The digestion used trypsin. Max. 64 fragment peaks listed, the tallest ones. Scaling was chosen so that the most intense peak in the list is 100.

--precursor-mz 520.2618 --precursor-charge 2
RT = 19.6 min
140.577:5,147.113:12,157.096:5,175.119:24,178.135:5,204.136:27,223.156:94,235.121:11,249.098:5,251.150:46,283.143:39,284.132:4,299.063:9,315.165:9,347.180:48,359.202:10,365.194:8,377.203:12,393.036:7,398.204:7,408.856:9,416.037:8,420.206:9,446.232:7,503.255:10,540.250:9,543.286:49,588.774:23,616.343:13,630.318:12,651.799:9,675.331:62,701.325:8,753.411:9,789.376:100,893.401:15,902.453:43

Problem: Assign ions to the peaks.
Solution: y1 147.113, y2 204.136, a2 223.156, b2 251.150, y3-H2O 315.165, b3-H2O 347.180, b3 365.194, y4 420.206, y7 675.331, y8 789.376, b9 893.401, y9 902.453

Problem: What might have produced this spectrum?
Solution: HINPSASEGK, near certain, 99%

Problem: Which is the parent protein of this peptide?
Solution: Uncharacterized protein (Q8LC23), residues 19 to 28; it is shared, with other genes numbering 1.